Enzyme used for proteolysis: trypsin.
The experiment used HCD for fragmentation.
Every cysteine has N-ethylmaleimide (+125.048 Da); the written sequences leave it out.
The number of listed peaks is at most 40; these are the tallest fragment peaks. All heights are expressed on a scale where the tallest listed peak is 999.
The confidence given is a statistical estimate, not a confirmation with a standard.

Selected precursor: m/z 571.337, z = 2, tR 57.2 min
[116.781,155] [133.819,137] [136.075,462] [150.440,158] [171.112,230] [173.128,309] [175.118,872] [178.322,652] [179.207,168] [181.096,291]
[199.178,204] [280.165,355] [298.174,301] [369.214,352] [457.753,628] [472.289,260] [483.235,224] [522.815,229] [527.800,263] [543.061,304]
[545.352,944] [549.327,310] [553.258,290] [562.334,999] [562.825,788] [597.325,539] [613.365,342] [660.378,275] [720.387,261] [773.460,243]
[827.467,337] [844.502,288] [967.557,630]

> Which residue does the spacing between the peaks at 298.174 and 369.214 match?
The separation is 71.040, consistent with alanine (A) at residue mass 71.037.

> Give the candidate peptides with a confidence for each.
* PTVALDTLRR [0.99]

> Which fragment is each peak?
{"a2": 171.112, "y1": 175.118, "b2-18": 181.096, "b3-18": 280.165, "b3": 298.174, "b4": 369.214, "y8^2": 472.289, "y9^2": 522.815, "y4": 545.352, "precursor-18^2": 562.334, "precursor-17^2": 562.825, "b6": 597.325, "y5": 660.378, "y6": 773.460, "y7-17": 827.467, "y7": 844.502, "b9": 967.557}

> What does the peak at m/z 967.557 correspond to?
Assignment for m/z 967.557: b9, i.e. the first 9 residues (PTVALDTLR), charge 1+.